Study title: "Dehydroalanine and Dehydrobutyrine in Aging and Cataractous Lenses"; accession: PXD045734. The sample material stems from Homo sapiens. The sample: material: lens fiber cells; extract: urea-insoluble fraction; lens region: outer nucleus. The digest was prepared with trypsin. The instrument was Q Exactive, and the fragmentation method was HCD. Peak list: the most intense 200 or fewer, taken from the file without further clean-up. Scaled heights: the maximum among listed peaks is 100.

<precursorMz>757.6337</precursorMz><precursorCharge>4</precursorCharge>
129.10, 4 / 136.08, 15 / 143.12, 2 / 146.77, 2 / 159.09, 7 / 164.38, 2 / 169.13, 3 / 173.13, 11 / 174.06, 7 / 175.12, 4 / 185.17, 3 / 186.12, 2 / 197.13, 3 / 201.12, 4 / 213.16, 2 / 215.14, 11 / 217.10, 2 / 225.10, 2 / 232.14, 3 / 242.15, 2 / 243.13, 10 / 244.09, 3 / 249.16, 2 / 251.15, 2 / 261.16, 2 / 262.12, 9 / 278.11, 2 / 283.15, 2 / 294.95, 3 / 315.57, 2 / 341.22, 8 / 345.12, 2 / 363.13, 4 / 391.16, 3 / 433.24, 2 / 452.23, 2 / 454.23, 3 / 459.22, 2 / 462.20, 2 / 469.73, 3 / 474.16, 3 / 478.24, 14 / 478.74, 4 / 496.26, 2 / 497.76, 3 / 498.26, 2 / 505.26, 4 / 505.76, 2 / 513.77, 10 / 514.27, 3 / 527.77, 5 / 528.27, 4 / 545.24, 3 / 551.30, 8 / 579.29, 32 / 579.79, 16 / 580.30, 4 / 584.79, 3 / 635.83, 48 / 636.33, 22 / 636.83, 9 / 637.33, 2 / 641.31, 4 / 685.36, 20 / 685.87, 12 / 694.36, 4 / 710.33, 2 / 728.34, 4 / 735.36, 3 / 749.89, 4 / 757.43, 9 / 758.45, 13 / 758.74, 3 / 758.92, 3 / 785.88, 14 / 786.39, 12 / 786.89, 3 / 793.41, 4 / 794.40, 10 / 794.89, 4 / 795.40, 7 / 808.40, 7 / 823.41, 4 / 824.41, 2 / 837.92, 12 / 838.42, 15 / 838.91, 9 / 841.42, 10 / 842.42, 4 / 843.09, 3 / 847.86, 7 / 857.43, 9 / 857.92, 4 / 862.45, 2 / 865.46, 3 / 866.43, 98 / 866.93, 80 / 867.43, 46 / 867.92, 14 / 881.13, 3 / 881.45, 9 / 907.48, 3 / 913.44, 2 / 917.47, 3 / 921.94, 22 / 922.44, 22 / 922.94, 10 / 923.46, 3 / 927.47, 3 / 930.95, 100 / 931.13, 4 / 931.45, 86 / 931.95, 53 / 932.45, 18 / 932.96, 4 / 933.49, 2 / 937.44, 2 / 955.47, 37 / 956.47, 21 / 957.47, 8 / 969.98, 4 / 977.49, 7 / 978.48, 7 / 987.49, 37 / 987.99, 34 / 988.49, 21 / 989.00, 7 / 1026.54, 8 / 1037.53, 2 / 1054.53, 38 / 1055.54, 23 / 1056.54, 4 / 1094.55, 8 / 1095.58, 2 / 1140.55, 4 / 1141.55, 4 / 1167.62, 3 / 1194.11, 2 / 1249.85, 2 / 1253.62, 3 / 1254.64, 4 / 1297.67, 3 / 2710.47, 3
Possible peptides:
1. FNEIHSLNVLEGSW(+31.99)VLYELSNYRGR, 90%
Chemical formula: C136H203N37O42 | Theoretical neutral mass: 3026.4886 Da | Precursor error: +5.6 ppm | Share of listed intensity explained: 84% | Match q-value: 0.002 | Protein's organism: Homo sapiens | Measured neutral mass: 3026.506 Da | Residues whose order the peaks leave open: F1-N2, I4-H5, L19-N21, Y22-R23
Assignments:
m/z 136.08: imm. Y
m/z 159.09: imm. W
m/z 173.13: SL-CO internal
m/z 175.12: y1
m/z 185.17: VL-CO internal
m/z 201.12: SL internal
m/z 213.16: VL internal
m/z 215.14: EI-CO internal
m/z 225.10: HS internal
m/z 232.14: y2
m/z 243.13: EI internal
m/z 244.09: NE internal
m/z 251.15: IH internal
m/z 262.12: b2
m/z 278.11: NY internal
m/z 345.12: GSW(+31.99)-H2O internal
m/z 363.13: GSW(+31.99) internal
m/z 391.16: b3
m/z 433.24: y7²⁺
m/z 452.23: HSLN internal
m/z 462.20: GSW(+31.99)V internal
m/z 469.73: b8-NH3²⁺
m/z 478.24: b8²⁺
m/z 478.74: b8²⁺+i
m/z 497.76: y8²⁺
m/z 498.26: y8²⁺+i
m/z 505.26: VLYE internal
m/z 527.77: b9²⁺
m/z 528.27: b9²⁺+i
m/z 551.30: y4
m/z 579.29: y9²⁺
m/z 579.79: y9²⁺+i
m/z 580.30: y9²⁺+2i
m/z 635.83: y10²⁺
m/z 636.33: y10²⁺+i
m/z 636.83: y10²⁺+2i
m/z 641.31: b5
m/z 685.36: y11²⁺
m/z 685.87: y11²⁺+i
m/z 710.33: b6-H2O
m/z 728.34: b6
m/z 735.36: y6-NH3
m/z 785.88: y12-NH3²⁺
m/z 786.39: y12-NH3²⁺+i
m/z 786.89: y12-NH3²⁺+2i
m/z 794.40: y12²⁺
m/z 823.41: b7-H2O
m/z 824.41: b7-H2O+i
m/z 837.92: y13²⁺
m/z 838.42: y13²⁺+i
m/z 841.42: b7
m/z 842.42: b7+i
m/z 857.43: y14-H2O²⁺
m/z 865.46: y7
m/z 866.43: y14²⁺
m/z 866.93: y14²⁺+i
m/z 867.43: y14²⁺+2i
m/z 867.92: y14²⁺+3i
m/z 921.94: y15-H2O²⁺
m/z 922.44: y15-H2O²⁺+i
m/z 922.94: y15-H2O²⁺+2i
m/z 927.47: b16-NH3²⁺
m/z 930.95: y15²⁺
m/z 931.45: y15²⁺+i
m/z 931.95: y15²⁺+2i
m/z 932.45: y15²⁺+3i
m/z 955.47: b8
m/z 956.47: b8+i
m/z 977.49: y8-NH3
m/z 978.48: y16-H2O²⁺
m/z 987.49: y16²⁺
m/z 987.99: y16²⁺+i
m/z 988.49: y16²⁺+2i
m/z 989.00: y16²⁺+3i
m/z 1026.54: a9
m/z 1054.53: b9
m/z 1055.54: b9+i
m/z 1056.54: b9+2i
m/z 1140.55: y9-NH3
m/z 1141.55: y9-NH3+i
m/z 1167.62: b10
m/z 1194.11: y20²⁺
m/z 1253.62: y10-NH3